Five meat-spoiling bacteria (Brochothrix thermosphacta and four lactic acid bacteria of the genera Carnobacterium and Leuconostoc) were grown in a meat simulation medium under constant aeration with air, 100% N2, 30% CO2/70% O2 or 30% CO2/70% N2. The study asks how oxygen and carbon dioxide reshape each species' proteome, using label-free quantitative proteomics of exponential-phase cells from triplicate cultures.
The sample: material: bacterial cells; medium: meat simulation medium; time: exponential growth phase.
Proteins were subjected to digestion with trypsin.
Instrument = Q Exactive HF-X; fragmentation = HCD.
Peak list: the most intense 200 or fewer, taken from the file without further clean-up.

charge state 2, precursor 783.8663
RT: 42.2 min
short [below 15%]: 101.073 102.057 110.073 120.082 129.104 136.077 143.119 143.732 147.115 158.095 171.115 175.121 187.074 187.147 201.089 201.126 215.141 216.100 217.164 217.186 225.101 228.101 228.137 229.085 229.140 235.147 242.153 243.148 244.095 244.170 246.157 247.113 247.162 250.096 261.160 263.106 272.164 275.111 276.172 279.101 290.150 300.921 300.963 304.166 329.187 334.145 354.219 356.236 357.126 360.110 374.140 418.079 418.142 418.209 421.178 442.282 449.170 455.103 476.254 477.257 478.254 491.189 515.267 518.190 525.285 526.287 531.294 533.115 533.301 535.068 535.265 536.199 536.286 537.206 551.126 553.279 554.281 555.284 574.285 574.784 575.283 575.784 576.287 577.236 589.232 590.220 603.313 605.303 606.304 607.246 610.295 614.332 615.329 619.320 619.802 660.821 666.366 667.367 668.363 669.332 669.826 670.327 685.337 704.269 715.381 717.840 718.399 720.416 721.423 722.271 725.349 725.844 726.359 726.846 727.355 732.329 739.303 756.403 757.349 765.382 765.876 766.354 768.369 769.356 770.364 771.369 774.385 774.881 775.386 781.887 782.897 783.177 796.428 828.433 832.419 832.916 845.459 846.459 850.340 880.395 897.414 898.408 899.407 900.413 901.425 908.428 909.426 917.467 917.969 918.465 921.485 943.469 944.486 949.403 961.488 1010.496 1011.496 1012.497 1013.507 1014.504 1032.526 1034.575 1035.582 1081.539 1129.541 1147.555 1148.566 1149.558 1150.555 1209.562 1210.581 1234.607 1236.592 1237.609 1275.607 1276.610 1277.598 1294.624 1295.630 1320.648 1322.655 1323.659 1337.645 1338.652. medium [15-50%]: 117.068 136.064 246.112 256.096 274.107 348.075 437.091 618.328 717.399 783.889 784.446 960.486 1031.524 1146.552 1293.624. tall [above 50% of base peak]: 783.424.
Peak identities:
m/z 274.11: b2+
m/z 618.33: y5+
m/z 1293.62: y11+
m/z 246.11: a2+
m/z 1146.55: y10+
m/z 960.49: y8+
m/z 256.10: b2-H2O+
m/z 1031.52: y9+
m/z 117.07: a1+
m/z 717.40: y6+
m/z 1294.62: y11+ 13C
m/z 845.46: y7+
m/z 175.12: y1+
m/z 120.08: immonium F
m/z 1147.56: y10+ 13C
m/z 418.21: y3+
m/z 531.29: y4+
m/z 1032.53: y9+ 13C
m/z 290.15: y2+
m/z 961.49: y8+ 13C
m/z 228.14: int. QV
m/z 421.18: b3+
m/z 449.17: int. FDAD
m/z 722.27: b6+
m/z 846.46: y7+ 13C
m/z 1148.57: y10+ 13C2
m/z 828.43: y7-NH3+
m/z 263.11: int. FD
m/z 607.25: b5+
m/z 718.40: y6+ 13C
m/z 275.11: b2+ 13C
m/z 850.34: b7+
m/z 949.40: b8+
m/z 216.10: int. DQ-CO
m/z 201.13: int. SL
m/z 334.15: int. FDA
m/z 101.07: immonium Q
m/z 518.19: b4-H2O+
m/z 229.14: int. QV 13C
m/z 1275.61: y11-H2O+
m/z 1276.61: y11-H2O+ 13C
m/z 329.19: int. SLQ
m/z 247.11: a2+ 13C
m/z 102.06: immonium E
m/z 244.10: int. DQ
m/z 187.07: int. DA
m/z 158.10: y1-NH3+
m/z 589.23: b5-H2O+
m/z 242.15: int. LQ
m/z 1295.63: y11+ 13C2
Candidate sequences:
1. [Carbamidomethyl]-SEFDADQVSLQDR: 0.65
2. SE[Carbamidomethyl]FDADQVSLQDR: 0.10
3. something else: 0.25
Positional isomers that this scan does not fully resolve.
Neutral mass: 1565.718 Da